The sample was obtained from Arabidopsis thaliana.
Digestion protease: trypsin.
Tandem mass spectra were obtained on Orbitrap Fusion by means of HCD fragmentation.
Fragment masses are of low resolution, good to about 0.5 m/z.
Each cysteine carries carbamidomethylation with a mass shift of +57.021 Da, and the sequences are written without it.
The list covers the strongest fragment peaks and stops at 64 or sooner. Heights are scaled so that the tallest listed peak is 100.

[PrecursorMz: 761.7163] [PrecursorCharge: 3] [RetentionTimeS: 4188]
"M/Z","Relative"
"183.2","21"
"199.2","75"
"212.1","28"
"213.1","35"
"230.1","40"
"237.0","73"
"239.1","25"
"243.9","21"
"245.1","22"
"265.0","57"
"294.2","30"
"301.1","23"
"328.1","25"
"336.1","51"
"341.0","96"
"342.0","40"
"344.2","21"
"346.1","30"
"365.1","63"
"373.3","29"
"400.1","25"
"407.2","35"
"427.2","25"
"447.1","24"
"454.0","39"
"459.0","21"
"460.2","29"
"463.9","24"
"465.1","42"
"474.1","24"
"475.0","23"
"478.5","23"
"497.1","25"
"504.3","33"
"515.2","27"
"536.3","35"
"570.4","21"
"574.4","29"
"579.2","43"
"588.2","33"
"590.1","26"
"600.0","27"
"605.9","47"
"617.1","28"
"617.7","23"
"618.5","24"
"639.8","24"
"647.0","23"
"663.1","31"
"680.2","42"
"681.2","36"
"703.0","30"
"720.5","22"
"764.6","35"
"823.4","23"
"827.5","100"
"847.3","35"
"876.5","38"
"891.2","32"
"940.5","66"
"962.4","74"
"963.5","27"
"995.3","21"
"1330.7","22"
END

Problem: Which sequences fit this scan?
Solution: TYAAAQGVQPDQIIFTDVAM[+15.9949]K (almost certain, 99%)

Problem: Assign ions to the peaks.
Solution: 294.2 y2; 365.1 y3; 183.2 y3^2; 463.9 y4; 579.2 y5; 680.2 y6; 827.5 y7; 940.5 y8; 265.0 b2; 336.1 b3; 407.2 b4; 995.3 b19^2; 447.1 y4-NH3; 639.8 y11-H2O^2; 460.2 b5-H2O; 588.2 b6-H2O; 237.0 a2

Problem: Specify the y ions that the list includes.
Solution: y2, y3, y4, y5, y6, y7 and y8.

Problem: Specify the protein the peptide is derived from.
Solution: Probable UDP-N-acetylglucosamine--peptide N-acetylglucosaminyltransferase SEC (SEC, Q9M8Y0), residues 815 to 835; it is shared, with other genes numbering 3.